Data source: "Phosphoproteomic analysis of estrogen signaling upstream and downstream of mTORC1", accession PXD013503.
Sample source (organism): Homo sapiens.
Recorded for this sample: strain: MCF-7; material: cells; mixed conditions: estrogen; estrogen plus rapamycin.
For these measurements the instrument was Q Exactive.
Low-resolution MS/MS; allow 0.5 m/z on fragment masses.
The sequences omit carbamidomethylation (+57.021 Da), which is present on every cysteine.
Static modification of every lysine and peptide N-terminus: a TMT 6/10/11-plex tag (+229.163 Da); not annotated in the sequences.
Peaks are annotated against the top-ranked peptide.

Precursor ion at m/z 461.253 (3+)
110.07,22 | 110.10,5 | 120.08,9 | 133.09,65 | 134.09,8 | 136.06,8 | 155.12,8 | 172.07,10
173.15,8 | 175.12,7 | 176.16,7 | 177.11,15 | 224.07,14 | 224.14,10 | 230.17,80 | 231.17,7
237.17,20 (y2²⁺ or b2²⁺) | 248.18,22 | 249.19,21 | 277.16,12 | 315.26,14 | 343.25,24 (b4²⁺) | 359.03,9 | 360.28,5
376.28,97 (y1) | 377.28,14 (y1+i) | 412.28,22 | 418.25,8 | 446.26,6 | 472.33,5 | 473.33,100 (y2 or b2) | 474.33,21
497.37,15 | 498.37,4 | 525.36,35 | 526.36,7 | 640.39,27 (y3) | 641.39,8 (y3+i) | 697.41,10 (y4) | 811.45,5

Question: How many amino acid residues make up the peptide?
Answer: 8 residues in total.

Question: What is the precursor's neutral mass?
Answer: Result 1380.737 Da; calc: (m/z − 1.00728) × 3.

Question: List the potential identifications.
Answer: ENVLGS[Phospho]PK - almost certain, 99%